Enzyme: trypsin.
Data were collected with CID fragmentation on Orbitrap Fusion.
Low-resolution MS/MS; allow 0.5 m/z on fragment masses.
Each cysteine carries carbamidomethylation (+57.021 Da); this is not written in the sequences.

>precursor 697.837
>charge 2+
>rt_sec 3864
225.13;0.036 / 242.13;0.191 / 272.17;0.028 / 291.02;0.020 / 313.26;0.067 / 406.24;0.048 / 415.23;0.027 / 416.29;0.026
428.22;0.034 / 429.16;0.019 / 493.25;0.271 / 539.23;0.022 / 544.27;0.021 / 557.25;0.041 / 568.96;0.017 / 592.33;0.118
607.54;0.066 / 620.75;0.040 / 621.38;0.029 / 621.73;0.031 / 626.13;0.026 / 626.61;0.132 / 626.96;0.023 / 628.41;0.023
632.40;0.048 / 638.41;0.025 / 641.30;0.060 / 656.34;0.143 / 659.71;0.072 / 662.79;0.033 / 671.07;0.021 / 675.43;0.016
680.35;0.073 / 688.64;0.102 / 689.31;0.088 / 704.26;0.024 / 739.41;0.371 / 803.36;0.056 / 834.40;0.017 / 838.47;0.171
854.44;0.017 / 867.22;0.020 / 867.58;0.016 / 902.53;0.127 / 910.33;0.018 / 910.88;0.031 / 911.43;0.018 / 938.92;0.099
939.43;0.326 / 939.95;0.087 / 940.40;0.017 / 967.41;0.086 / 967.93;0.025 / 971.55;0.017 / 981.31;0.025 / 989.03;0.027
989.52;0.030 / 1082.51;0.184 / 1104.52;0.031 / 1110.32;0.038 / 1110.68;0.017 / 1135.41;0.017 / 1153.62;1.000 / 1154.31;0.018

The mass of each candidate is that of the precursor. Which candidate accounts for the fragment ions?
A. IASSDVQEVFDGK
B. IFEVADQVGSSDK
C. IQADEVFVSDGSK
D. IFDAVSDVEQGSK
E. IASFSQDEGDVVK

C. b and y ion matches: 2 for A, 6 for B, 19 for C, 3 for D and 2 for E.

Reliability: 99%
Peaks accounted for:
225.13: b2-NH3
242.13: b2
313.26: b3
406.24: y4
428.22: b4
493.25: y5
539.23: b5-H2O
557.25: b5
592.33: y6
628.41: a6
638.41: b6-H2O
641.30: y12++
656.34: b6
688.64: p-H2O++
739.41: y7
803.36: b7
838.47: y8
902.53: b8
967.41: y9
971.55: b9-H2O
989.52: b9
1082.51: y10
1104.52: b10
1153.62: y11